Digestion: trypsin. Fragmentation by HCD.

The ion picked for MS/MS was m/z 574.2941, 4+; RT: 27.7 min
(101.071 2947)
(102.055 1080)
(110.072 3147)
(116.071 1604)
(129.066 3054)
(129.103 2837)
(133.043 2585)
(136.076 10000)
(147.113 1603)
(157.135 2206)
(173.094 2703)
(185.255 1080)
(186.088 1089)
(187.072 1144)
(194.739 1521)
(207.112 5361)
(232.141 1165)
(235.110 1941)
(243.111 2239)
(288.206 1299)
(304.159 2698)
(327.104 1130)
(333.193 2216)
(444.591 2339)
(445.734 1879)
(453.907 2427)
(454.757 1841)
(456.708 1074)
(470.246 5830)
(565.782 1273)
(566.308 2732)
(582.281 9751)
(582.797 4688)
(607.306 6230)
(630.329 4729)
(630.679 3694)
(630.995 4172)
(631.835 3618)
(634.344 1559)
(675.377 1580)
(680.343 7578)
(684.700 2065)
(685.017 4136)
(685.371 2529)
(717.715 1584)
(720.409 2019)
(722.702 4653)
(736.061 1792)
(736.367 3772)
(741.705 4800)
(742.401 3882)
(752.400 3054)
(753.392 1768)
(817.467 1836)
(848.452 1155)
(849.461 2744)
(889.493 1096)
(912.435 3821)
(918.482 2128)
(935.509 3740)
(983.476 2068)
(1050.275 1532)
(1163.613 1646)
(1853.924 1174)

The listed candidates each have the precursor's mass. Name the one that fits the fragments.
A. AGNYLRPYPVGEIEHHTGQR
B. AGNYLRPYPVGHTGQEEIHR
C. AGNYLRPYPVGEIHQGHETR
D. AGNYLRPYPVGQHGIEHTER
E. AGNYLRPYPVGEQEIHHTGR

(E)
Number of matched b and y ions: 8 for A, 8 for B, 8 for C, 9 for D and 13 for E.

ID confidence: 99%
Matched peaks: a2 (101.071) | Imm-E (102.055) | Imm-H (110.072) | b2 (129.066) | Imm-Y (136.076) | int. GE (187.072) | y2 (232.141) | b3 (243.111) | y5 2+ (304.159) | y3 (333.193) | y4 (470.246) | b10 2+ (566.308) | y10 2+ (582.281) | y5 (607.306) | y16 3+ (630.329) | y12 2+ (680.343) | y18 3+ (722.702) | y19 3+ (741.705)